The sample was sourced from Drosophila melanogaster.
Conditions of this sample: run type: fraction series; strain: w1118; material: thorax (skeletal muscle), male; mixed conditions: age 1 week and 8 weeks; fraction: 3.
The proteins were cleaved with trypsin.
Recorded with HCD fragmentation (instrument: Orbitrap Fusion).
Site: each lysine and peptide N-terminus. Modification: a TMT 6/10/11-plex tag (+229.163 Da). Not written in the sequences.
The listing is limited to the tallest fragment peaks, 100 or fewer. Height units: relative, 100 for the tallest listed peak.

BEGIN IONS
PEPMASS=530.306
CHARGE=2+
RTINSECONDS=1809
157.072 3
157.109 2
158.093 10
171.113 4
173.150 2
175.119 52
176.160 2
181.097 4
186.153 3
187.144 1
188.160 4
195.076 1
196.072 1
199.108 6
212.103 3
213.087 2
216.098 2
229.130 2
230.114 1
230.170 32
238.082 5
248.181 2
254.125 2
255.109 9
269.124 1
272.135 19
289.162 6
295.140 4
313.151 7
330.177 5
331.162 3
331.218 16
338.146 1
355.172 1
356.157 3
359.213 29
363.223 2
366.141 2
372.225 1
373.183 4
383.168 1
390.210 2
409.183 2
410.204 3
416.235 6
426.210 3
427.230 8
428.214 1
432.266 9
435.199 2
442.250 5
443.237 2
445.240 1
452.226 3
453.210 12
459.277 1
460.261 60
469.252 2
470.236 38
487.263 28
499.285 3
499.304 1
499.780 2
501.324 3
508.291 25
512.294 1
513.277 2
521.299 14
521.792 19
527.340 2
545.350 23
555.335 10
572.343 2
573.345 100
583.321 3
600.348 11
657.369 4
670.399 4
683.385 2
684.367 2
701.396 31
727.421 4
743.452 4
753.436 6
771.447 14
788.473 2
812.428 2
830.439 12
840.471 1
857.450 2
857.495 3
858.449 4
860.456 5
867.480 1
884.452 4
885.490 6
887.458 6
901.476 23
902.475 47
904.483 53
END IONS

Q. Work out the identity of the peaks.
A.
y1 +R 175.119
y2 +N 289.162
y3 +T 390.210
y4 +P 487.263
y5 +L 600.348
y6 +T 701.396
b1 +E 359.213
b2 +T 460.261
b3 +L 573.345
b4 +P 670.399
b5 +T 771.447
b6 +N 885.490
y1-H2O 157.109
y1-NH3 158.093
y2-NH3 272.135
y3-NH3 373.183
y4-H2O 469.252
y4-NH3 470.236
y5-NH3 583.321
y6-H2O 683.385
y6-NH3 684.367
b2-H2O 442.250
b3-H2O 555.335
b5-H2O 753.436
b6-H2O 867.480
a1 331.218
a2 432.266
a3 545.350
a5 743.452
a6 857.495
prec-H2O(2+) 521.299
prec-NH3(2+) 521.792
internal-PT-CO 171.113
internal-PT-H2O 181.097
internal-PT 199.108
internal-TN 216.098
internal-PTN-H2O 295.140
internal-PTN 313.151
tag ion 230.170

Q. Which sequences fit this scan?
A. ETLPTNR, 90%

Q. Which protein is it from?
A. Staphylococcal nuclease domain-containing protein 1 (Tudor-SN, Q9W0S7), residues 790 to 796.